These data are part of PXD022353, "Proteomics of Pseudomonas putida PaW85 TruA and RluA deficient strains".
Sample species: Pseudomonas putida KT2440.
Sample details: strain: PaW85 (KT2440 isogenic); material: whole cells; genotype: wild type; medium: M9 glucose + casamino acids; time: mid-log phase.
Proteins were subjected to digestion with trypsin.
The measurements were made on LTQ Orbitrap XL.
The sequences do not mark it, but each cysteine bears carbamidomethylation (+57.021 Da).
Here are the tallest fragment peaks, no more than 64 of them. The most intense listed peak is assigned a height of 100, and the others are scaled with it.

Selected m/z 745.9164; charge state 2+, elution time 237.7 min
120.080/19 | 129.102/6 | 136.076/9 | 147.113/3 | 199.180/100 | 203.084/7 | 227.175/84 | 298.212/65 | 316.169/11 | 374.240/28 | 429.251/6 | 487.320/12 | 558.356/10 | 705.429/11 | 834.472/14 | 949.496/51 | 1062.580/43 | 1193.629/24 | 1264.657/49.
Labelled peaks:
- 147.113: y1
- 374.240: y4
- 487.320: y5
- 558.356: y6
- 705.429: y7
- 834.472: y8
- 949.496: y9
- 1062.580: y10
- 1193.629: y11
- 1264.657: y12
- 227.175: b2
- 298.212: b3
- 429.251: b4
- 129.102: y1-H2O
- 199.180: a2
- 203.084: AM internal
- 316.169: LAM internal
- 120.080: immonium F
Top hit: LLAMLDEFAIGGLK
Chance of being right: 99%
PTMs: none
Chemical formula: C69H115N15O19S
Intensity explained: 98%
Bonds covered: 10 of 13
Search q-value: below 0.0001
Order not fixed by the main ion series: G11-L13